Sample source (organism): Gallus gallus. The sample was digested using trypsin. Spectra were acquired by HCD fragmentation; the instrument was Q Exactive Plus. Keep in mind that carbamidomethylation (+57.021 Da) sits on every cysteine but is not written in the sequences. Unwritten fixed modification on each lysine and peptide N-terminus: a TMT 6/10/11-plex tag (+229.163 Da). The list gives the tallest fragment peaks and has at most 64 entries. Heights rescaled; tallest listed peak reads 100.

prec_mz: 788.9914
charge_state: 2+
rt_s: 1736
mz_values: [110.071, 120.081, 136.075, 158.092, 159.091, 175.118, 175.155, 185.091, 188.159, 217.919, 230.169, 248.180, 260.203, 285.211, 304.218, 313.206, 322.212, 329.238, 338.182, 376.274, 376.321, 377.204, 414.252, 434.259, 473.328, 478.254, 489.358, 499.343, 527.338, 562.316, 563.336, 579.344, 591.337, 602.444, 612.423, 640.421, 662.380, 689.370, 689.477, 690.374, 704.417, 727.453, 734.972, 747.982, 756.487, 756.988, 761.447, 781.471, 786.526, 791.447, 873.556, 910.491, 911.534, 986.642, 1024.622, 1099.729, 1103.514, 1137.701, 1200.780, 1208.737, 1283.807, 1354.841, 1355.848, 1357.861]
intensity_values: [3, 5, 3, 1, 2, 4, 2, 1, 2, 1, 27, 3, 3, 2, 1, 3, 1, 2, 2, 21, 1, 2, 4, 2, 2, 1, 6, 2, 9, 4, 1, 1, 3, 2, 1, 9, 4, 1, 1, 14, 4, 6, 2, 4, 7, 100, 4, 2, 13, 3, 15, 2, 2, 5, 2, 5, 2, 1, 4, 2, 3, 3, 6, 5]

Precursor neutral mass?
With 1.00728 as the proton mass, (m/z − 1.00728) × 2 = 1575.968 Da.

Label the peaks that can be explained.
230.169 = whole tag, 376.274 = y1, 377.204 = b1, 414.252 = b2-CH4SO, 478.254 = b2, 489.358 = y2, 527.338 = b3-CH4SO, 563.336 = a3, 591.337 = b3, 602.444 = y3, 640.421 = b4-CH4SO, 689.477 = y4, 704.417 = b4, 727.453 = b5-CH4SO, 756.988 = parent-CH4SO^2, 786.526 = y5, 791.447 = b5, 873.556 = y6, 911.534 = b7-CH4SO, 986.642 = y7, 1024.622 = b8-CH4SO, 1099.729 = y8, 1137.701 = b9-CH4SO, 1200.780 = y9

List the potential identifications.
M(+15.99)TLISPSILK
Probability correct: 99%

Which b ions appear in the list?
b1, b2, b3, b4 and b5.